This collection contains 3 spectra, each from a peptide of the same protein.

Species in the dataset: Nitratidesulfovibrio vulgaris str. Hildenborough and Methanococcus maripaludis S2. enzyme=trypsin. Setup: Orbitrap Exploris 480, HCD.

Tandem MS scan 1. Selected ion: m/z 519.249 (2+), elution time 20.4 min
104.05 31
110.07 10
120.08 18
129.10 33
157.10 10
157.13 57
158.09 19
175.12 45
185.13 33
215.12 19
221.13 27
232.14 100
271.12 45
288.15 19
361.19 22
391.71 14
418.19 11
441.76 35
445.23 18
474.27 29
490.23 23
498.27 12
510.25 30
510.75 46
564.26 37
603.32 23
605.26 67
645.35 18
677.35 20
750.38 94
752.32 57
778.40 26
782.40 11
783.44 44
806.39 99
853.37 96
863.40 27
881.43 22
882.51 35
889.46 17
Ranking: {"ALTFDEADR": "90%"}
Ions assigned:
imm(F) 120.08
a2 157.13
y1-17 158.09
y1 175.12
b2 185.13
y3 361.19
y7-18^2+ 418.19
y4 490.23
y5 605.26
y6 752.32
y7 853.37
Apparently also in the isolation window: MRFELEGR (2+), giving y2 232.14, b2 288.15, y4 474.27, b4 564.26, y5 603.32, b5 677.35, y6 750.38, b6 806.39

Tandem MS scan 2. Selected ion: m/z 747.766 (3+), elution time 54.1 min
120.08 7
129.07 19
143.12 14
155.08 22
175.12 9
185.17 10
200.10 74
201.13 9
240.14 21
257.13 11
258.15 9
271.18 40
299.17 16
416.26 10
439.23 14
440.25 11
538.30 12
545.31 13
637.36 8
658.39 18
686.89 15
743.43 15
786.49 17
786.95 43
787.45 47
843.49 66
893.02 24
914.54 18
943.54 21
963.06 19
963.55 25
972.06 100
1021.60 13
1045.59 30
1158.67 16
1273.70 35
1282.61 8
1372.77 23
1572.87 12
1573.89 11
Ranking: {"AGAVGTVISLVDIMQKLELQR": "99%"}
Ions assigned:
b2 129.07
y1 175.12
b3 200.10
TV internal 201.13
VGT-18 internal 240.14
VGT internal 258.15
a4 271.18
b4 299.17
y3 416.26
b6-18 439.23
b7-18 538.30
y4 545.31
y10^2+ 637.36
y5 658.39
y11^2+ 686.89
y12^2+ 743.43
y6 786.49
y13^2+ 786.95
y13^2+ 13C 787.45
y14^2+ 843.49
y15^2+ 893.02
y7 914.54
y16^2+ 943.54
y17-18^2+ 963.06
y17-17^2+ 963.55
y17^2+ 972.06
y18^2+ 1021.60
y8 1045.59
y9 1158.67
y10 1273.70
y11 1372.77

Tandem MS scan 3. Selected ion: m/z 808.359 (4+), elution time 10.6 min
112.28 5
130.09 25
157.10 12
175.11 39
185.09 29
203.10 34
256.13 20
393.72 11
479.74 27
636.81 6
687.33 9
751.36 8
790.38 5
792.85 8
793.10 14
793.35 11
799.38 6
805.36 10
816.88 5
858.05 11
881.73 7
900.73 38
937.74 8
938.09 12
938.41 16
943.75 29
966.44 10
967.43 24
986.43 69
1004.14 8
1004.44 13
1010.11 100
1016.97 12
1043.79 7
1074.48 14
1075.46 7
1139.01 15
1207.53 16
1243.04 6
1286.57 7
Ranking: {"TTAGAEGASAHEDTGAGNMQTAQDGDEQRTPR": "99%"}
Ions assigned:
a2 175.11
b2-18 185.09
b2 203.10
b3-18 256.13
y6^2+ 393.72
y8^2+ 479.74
y11^2+ 636.81
y12^2+ 687.33
y13^2+ 751.36
y22^3+ 805.36
y14^2+ 816.88
y24^3+ 858.05
y25^3+ 881.73
y26^3+ 900.73
y27^3+ 943.75
y18^2+ 966.44
y28^3+ 967.43
y29^3+ 986.43
y30^3+ 1010.11
y19^2+ 1016.97
y31^3+ 1043.79
y20^2+ 1074.48
y21^2+ 1139.01
y22^2+ 1207.53
y23^2+ 1243.04
y24^2+ 1286.57

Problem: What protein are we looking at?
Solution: ATP-dependent RNA helicase, DEAD/DEAH box family (DVU_3088, Q726L8, Nitratidesulfovibrio vulgaris).

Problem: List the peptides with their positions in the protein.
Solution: ALTFDEADR (182-190), AGAVGTVISLVDIMQKLELQR (370-390), TTAGAEGASAHEDTGAGNMQTAQDGDEQRTPR (525-556).

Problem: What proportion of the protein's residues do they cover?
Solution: Out of 577 residues, 62; that is 11%.